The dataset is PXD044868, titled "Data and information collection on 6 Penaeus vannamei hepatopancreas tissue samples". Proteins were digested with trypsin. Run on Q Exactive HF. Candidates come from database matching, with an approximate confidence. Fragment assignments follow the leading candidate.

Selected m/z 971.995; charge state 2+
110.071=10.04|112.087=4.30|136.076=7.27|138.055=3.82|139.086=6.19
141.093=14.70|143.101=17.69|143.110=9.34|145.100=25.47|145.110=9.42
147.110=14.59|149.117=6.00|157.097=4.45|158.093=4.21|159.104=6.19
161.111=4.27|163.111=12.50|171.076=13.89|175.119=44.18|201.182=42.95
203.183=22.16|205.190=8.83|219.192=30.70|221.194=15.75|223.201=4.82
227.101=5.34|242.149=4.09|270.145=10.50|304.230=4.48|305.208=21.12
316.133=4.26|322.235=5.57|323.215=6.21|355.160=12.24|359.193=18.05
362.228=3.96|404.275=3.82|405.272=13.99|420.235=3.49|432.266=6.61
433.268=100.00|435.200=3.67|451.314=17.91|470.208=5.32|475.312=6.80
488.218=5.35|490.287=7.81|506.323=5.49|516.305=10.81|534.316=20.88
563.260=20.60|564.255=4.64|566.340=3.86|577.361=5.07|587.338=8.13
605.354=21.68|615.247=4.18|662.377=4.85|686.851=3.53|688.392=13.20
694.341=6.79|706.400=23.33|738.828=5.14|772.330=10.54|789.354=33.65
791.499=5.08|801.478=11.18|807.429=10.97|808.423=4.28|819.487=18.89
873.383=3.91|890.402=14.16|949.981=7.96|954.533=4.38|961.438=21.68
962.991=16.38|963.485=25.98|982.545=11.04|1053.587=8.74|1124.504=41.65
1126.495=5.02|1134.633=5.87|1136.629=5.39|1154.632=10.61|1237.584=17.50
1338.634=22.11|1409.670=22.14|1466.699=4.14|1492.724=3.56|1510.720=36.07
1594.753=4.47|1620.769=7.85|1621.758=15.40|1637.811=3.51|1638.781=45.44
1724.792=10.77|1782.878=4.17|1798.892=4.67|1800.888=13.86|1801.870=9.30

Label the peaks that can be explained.
y1 175.119
y3 435.200
y4 563.260
y6 789.354
y7 890.402
y8 961.438
y9 1124.504
y10 1237.584
y11 1338.634
y12 1409.670
y13 1510.720
b1 433.268
b2 534.316
b3 605.354
b4 706.400
b5 819.487
b6 982.545
b7 1053.587
b8 1154.632
y1-NH3 158.093
y6-NH3 772.330
y7-NH3 873.383
b2-H2O 516.305
b4-H2O 688.392
b5-H2O 801.478
b8-H2O 1136.629
a1 405.272
a2 506.323
a3 577.361
precursor-H2O²⁺ 962.991
precursor-NH3²⁺ 963.485
internal-PE 227.101
internal-ATP 270.145
internal-PEQ 355.160
internal-PEQME 615.247
imm(R-NH3) 112.087
imm(Y) 136.076

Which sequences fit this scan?
[iTRAQ8plex]-QTATIYATPEQMER, confident, 99%